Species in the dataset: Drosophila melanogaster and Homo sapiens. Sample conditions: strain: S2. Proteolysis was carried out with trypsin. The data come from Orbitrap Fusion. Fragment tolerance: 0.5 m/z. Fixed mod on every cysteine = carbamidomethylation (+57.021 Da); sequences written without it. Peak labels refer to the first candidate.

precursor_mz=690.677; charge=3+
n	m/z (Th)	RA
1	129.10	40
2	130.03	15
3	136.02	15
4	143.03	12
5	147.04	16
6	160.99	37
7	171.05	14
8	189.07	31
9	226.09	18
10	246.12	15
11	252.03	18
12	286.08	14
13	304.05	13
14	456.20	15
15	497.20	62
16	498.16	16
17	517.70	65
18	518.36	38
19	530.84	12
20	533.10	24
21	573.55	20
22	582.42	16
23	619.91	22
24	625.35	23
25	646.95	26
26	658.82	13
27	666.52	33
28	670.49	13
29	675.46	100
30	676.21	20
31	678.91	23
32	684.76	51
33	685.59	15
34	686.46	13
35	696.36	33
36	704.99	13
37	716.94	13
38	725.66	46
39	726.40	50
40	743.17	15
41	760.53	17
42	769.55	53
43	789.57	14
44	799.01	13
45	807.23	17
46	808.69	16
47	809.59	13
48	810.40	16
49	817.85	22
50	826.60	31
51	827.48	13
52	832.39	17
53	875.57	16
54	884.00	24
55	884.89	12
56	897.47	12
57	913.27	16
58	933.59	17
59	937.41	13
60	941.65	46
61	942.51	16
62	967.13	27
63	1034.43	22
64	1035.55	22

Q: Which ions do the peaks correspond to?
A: y4 at 497.20, y5 +K at 625.35, y6 +A at 696.36, y8 +QL at 937.41, y9 +P at 1034.43, y9^2 at 517.70, y10^2 +E at 582.42, y11^2 +E at 646.95, y12^2 +G at 675.46, y13^2 +T at 726.40, y14^2 +S at 769.55, y15^2 +N at 826.60, y16^2 +D at 884.00, y17^2 +D at 941.65, b2 +TS at 189.07, b3 +D at 304.05, b5 +DN at 533.10, b13-18^2 at 678.91, a2 at 160.99, precursor-18^3 at 684.76, y4 iso1 at 498.16

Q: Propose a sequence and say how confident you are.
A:
#1 TSDDNSTGEEPQLAKPKPR, probability 0.99